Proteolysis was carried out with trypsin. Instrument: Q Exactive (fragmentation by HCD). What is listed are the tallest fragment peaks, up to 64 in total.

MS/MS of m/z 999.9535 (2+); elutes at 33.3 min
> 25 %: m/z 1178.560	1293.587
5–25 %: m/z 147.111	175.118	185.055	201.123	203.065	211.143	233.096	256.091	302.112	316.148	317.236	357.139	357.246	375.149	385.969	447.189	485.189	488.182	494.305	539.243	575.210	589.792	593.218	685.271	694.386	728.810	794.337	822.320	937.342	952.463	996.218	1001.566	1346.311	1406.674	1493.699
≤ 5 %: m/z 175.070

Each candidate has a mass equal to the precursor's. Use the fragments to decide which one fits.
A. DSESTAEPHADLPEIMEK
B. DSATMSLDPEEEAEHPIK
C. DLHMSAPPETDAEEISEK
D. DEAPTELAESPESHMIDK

Chosen: B (DSATMSLDPEEEAEHPIK). Number of matched b and y ions: 2 for A, 13 for B, 1 for C and 1 for D.

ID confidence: very high, 99%
Fragment assignments: 147.11: y_1; 175.07: a_2; 185.06: b_2-H2O; 201.12: internal SL; 203.07: b_2; 211.14: internal PI; 233.10: internal TM; 256.09: b_3-H2O; 316.15: internal SLD; 357.14: b_4-H2O; 357.25: y_3; 375.15: b_4; 447.19: internal MSLD; 488.18: b_5-H2O; 494.31: y_4; 575.21: b_6-H2O; 589.79: y_10²⁺; 593.22: b_6; 694.39: y_6; 952.46: y_8; 1178.56: y_10; 1293.59: y_11; 1406.67: y_12; 1493.70: y_13